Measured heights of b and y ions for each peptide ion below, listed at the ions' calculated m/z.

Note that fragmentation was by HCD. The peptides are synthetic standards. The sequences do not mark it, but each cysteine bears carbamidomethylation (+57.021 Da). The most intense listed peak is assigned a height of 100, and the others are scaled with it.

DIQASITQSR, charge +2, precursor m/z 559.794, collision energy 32
(175.1190;4.3) "y(1)"
(229.1183;25.7) "b(2)"
(262.1510;8.5) "y(2)"
(302.6743;0.6) "y(5)(2+)"
(346.1903;0.5) "y(6)(2+)"
(357.1768;25.8) "b(3)"
(390.2096;11.8) "y(3)"
(428.2140;12.3) "b(4)"
(445.7382;2.0) "y(8)(2+)"
(491.2572;52.4) "y(4)"
(515.2460;1.8) "b(5)"
(604.3413;24.5) "y(5)"
(628.3301;0.5) "b(6)"
(691.3734;80.4) "y(6)"
(762.4105;100.0) "y(7)"
(890.4690;51.6) "y(8)"

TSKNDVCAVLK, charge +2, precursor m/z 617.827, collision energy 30
(147.1128;30.8) "y(1)"
(189.0870;11.9) "b(2)"
(260.1969;40.4) "y(2)"
(317.1819;8.2) "b(3)"
(359.2653;8.0) "y(3)"
(403.1791;3.7) "b(7)(2+)"
(430.3024;9.2) "y(4)"
(431.2249;11.5) "b(4)"
(438.6976;10.2) "b(8)(2+)"
(488.2318;2.9) "b(9)(2+)"
(523.7868;86.6) "y(9)(2+)"
(546.2518;11.8) "b(5)"
(567.3028;40.6) "y(10)(2+)"
(590.3331;22.6) "y(5)"
(645.3203;8.5) "b(6)"
(689.4014;23.8) "y(6)"
(804.4284;34.2) "y(7)"
(876.3880;14.1) "b(8)"
(918.4713;100.0) "y(8)"
(975.4564;22.2) "b(9)"
(1046.5663;18.6) "y(9)"
(1088.5405;9.3) "b(10)"
(1133.5983;1.0) "y(10)"

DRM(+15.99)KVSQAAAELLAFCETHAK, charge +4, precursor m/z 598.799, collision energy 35
(147.1128;93.3) "y(1)"
(218.1499;15.6) "y(2)"
(245.1269;2.6) "b(6)(3+)"
(298.1376;9.1) "y(7)(3+)"
(355.2088;20.0) "y(3)"
(373.1685;20.8) "y(6)(2+)"
(431.2160;3.3) "b(7)(2+)"
(446.7027;26.9) "y(7)(2+)"
(456.2565;21.8) "y(4)"
(466.7346;6.3) "b(8)(2+)"
(482.2213;9.4) "y(8)(2+)"
(502.2531;13.6) "b(9)(2+)"
(537.7717;27.5) "b(10)(2+)"
(538.7633;6.6) "y(9)(2+)"
(547.2657;2.9) "b(4)"
(549.9556;3.5) "b(15)(3+)"
(585.2991;25.6) "y(5)"
(602.2930;100.0) "b(11)(2+)"
(603.2992;24.5) "b(16)(3+)"
(646.3341;8.8) "b(5)"
(658.8350;65.6) "b(12)(2+)"
(715.3770;10.1) "b(13)(2+)"
(745.3298;50.6) "y(6)"
(750.8956;4.8) "b(14)(2+)"
(824.4298;14.7) "b(15)(2+)"
(892.3982;36.4) "y(7)"
(932.4619;4.6) "b(8)"
(963.4353;29.4) "y(8)"
(1076.5193;4.5) "y(9)"

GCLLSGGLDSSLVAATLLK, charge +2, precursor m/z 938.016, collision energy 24
(147.1128;9.4) "y(1)"
(218.0594;6.4) "b(2)"
(260.1969;14.9) "y(2)"
(331.1435;81.3) "b(3)"
(373.2809;15.1) "y(3)"
(444.2275;100.0) "b(4)"
(474.3286;21.2) "y(4)"
(531.2595;14.1) "b(5)"
(545.3657;20.4) "y(5)"
(616.4028;28.9) "y(6)"
(715.4713;7.8) "y(7)"
(873.4135;8.5) "b(9)"
(915.5873;15.3) "y(9)"
(1002.6194;21.7) "y(10)"
(1117.6464;9.2) "y(11)"
(1259.6300;12.2) "b(13)"
(1431.8053;58.6) "y(15)"
(1544.8894;16.0) "y(16)"

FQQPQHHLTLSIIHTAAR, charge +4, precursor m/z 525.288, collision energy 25
(276.1343;43.2) "b(2)"
(278.1535;11.6) "y(5)(2+)"
(404.1928;9.6) "b(3)"
(418.2408;16.0) "y(4)"
(444.9297;9.3) "y(12)(3+)"
(490.6160;2.1) "y(13)(3+)"
(508.7567;2.6) "b(8)(2+)"
(541.8195;4.1) "y(10)(2+)"
(555.2997;14.4) "y(5)"
(560.9705;3.6) "b(14)(3+)"
(565.6531;100.0) "y(15)(3+)"
(598.3615;7.4) "y(11)(2+)"
(608.3394;17.7) "y(16)(3+)"
(666.8909;3.9) "y(12)(2+)"
(668.3839;8.1) "y(6)"
(715.8806;2.7) "b(12)(2+)"
(772.4226;4.0) "b(13)(2+)"
(847.9761;2.8) "y(15)(2+)"
(868.4999;2.6) "y(8)"

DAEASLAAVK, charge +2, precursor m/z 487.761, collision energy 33
(147.1128;32.0) "y(1)"
(187.0713;91.3) "b(2)"
(246.1812;20.4) "y(2)"
(294.6894;2.0) "y(6)(2+)"
(316.1139;30.7) "b(3)"
(317.2183;27.1) "y(3)"
(387.1510;3.8) "b(4)"
(388.2554;35.8) "y(4)"
(501.3395;16.9) "y(5)"
(588.3715;61.5) "y(6)"
(659.4086;100.0) "y(7)"
(788.4512;60.2) "y(8)"

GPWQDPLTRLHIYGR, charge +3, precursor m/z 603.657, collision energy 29
(155.0815;17.5) "b(2)"
(175.1190;1.6) "y(1)"
(341.1608;10.4) "b(3)"
(395.2037;2.6) "y(3)"
(469.2194;4.1) "b(4)"
(508.2878;5.6) "y(4)"
(508.2934;5.6) "y(8)(2+)"
(564.8354;1.7) "y(9)(2+)"
(584.2463;5.0) "b(5)"
(613.3618;100.0) "y(10)(2+)"
(645.3467;2.6) "y(5)"
(651.3411;2.2) "b(11)(2+)"
(670.8753;29.9) "y(11)(2+)"
(734.9046;45.2) "y(12)(2+)"
(758.4308;0.7) "y(6)"
(827.9443;45.3) "y(13)(2+)"

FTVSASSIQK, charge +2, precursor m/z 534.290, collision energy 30
(147.1128;27.0) "y(1)"
(249.1234;48.0) "b(2)"
(275.1714;13.8) "y(2)"
(388.2554;4.6) "y(3)"
(435.2238;21.1) "b(4)"
(562.3195;18.8) "y(5)"
(633.3566;28.0) "y(6)"
(720.3887;100.0) "y(7)"
(819.4570;75.3) "y(8)"
(920.5048;13.7) "y(9)"

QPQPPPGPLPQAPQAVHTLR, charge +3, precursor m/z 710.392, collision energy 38
(175.1190;48.3) "y(1)"
(226.1186;100.0) "b(2)"
(354.1772;9.2) "b(3)"
(389.2507;13.6) "y(3)"
(451.2299;29.6) "b(4)"
(461.2669;18.6) "y(8)(2+)"
(526.3096;13.0) "y(4)"
(548.2827;13.0) "b(5)"
(609.3411;7.6) "y(11)(2+)"
(625.3780;9.6) "y(5)"
(696.4152;24.2) "y(6)"
(702.3569;20.7) "b(7)"
(824.4737;10.7) "y(7)"
(839.9730;25.0) "y(16)(2+)"
(912.4938;25.0) "b(9)"
(921.5265;81.3) "y(8)"
(992.5636;24.9) "y(9)"
(1217.6749;25.2) "y(11)"

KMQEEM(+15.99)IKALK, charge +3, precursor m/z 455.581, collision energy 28
(147.1128;60.5) "y(1)"
(230.1681;3.3) "y(4)(2+)"
(260.1427;9.0) "b(2)"
(260.1969;17.3) "y(2)"
(286.7101;3.3) "y(5)(2+)"
(331.2340;32.3) "y(3)"
(360.2278;10.4) "y(6)(2+)"
(388.2013;6.4) "b(3)"
(397.1646;3.4) "b(6)(2+)"
(424.7491;9.9) "y(7)(2+)"
(459.3289;39.2) "y(4)"
(489.2704;11.3) "y(8)(2+)"
(517.2439;13.7) "b(4)"
(517.7541;4.3) "b(8)(2+)"
(572.4130;23.9) "y(5)"
(609.8147;28.8) "b(10)(2+)"
(618.8199;100.0) "y(10)(2+)"
(646.2865;23.6) "b(5)"
(719.4484;11.8) "y(6)"
(793.3219;10.7) "b(6)"
(848.4910;10.9) "y(7)"
(906.4059;19.1) "b(7)"
(977.5336;25.2) "y(8)"
(1105.5922;3.0) "y(9)"

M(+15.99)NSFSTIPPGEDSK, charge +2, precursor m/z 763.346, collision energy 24
(147.1128;0.2) "y(1)"
(234.1448;1.2) "y(2)"
(262.0856;8.9) "b(2)"
(349.1176;5.2) "b(3)"
(349.1718;1.1) "y(3)"
(472.2402;0.1) "y(9)(2+)"
(478.2144;0.3) "y(4)"
(496.1860;2.3) "b(4)"
(535.2358;0.8) "y(5)"
(583.2181;1.9) "b(5)"
(632.2886;4.4) "y(6)"
(684.2657;1.7) "b(6)"
(729.3414;100.0) "y(7)"
(797.3498;8.2) "b(7)"
(842.4254;4.6) "y(8)"
(894.4026;0.5) "b(8)"
(943.4731;4.0) "y(9)"
(1030.5051;8.7) "y(10)"
(1177.5735;4.9) "y(11)"
(1264.6056;2.9) "y(12)"
(1378.6486;0.2) "y(13)"

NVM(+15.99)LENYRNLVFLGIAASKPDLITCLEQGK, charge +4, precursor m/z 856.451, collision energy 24
(147.1128;4.1) "y(1)"
(204.1343;3.5) "y(2)"
(361.1540;6.2) "b(3)"
(418.2025;6.0) "y(7)(2+)"
(461.2354;5.7) "y(4)"
(575.7691;13.5) "b(9)(2+)"
(632.3112;37.6) "b(10)(2+)"
(637.3265;5.2) "y(11)(2+)"
(681.8453;28.4) "b(11)(2+)"
(701.3740;6.6) "y(12)(2+)"
(734.3502;12.3) "y(6)"
(744.8900;10.6) "y(13)(2+)"
(755.3796;32.0) "b(12)(2+)"
(780.4085;31.9) "y(14)(2+)"
(811.9216;12.4) "b(13)(2+)"
(815.9271;46.5) "y(15)(2+)"
(835.3978;36.3) "y(7)"
(840.4323;29.1) "b(14)(2+)"
(872.4691;26.6) "y(16)(2+)"
(896.9744;7.5) "b(15)(2+)"
(900.9799;100.0) "y(17)(2+)"
(932.4929;6.7) "b(16)(2+)"
(948.4819;5.0) "y(8)"
(957.5219;28.7) "y(18)(2+)"
(968.0115;4.1) "b(17)(2+)"
(1021.5496;12.9) "y(27)(3+)"
(1031.0560;45.2) "y(19)(2+)"
(1070.5614;37.9) "y(28)(3+)"
(1080.5903;11.4) "y(20)(2+)"
(1124.1013;4.0) "b(20)(2+)"
(1176.5929;3.9) "y(10)"
(1273.6456;14.0) "y(11)"
(1362.6835;10.5) "b(11)"
(1509.7518;4.5) "b(12)"

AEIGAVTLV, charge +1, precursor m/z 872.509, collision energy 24
(231.1703;5.4) "y(2)"
(314.1711;4.1) "b(3)"
(332.2180;6.2) "y(3)"
(371.1925;4.4) "b(4)"
(431.2864;13.1) "y(4)"
(442.2296;34.3) "b(5)"
(502.3235;2.8) "y(5)"
(541.2980;100.0) "b(6)"
(559.3450;8.9) "y(6)"
(642.3457;83.3) "b(7)"
(672.4291;19.2) "y(7)"
(755.4298;57.5) "b(8)"